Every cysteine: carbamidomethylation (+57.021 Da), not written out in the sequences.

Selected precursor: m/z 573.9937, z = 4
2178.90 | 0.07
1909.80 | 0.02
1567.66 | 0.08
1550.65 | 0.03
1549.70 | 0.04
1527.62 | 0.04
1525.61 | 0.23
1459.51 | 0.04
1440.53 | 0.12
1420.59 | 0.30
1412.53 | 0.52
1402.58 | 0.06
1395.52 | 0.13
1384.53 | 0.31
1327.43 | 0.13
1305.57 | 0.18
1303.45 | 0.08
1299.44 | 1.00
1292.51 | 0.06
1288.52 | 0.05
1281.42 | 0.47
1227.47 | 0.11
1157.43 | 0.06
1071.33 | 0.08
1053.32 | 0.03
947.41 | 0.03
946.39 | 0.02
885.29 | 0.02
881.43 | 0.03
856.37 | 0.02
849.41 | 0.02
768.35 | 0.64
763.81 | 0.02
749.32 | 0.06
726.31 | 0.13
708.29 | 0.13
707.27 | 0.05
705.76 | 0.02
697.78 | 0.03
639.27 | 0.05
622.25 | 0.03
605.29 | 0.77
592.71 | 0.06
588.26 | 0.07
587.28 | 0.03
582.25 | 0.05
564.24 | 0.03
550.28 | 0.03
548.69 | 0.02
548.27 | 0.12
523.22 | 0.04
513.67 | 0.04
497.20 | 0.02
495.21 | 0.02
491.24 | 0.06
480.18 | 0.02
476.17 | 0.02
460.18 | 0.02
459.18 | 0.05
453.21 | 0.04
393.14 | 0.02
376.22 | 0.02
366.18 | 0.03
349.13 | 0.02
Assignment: LDHSEGSFDSADLIYGGDTQK, carrying a calcium ion in place of two protons (+37.947 Da) at an undetermined site 0.90
Protein: RagB/SusD domain protein (Fjoh_0404, A5FMX2); Protein positions: 189-209; Species: Flavobacterium johnsoniae
Peak identities: 376.22: y3+, 491.24: y4+, 548.27: y5+, 605.29: y6+, 768.35: y7+, 881.43: y8+, 1420.59: y13+, 1567.66: y14+, 856.37: y16++, 366.18: b3+, 453.21: b4+, 582.25: b5+, 639.27: b6+, 726.31: b7+, 513.67: b9++, 592.71: b11++, 1299.44: b12+, 1412.53: b13+, 1525.61: b14+, 587.28: y6-H2O+, 588.26: y6-NH3+, 1402.58: y13-H2O+, 1550.65: y14-NH3+, 1909.80: y18-H2O+, 564.24: b5-H2O+, 708.29: b7-H2O+, 1281.42: b12-H2O+, 697.78: b13-H2O++, 1384.53: a13+, 393.14: int YGGD

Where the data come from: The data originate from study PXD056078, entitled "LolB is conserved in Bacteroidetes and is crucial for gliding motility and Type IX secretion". This one is from Flavobacterium johnsoniae. The digestion used trypsin. Acquired on timsTOF Pro.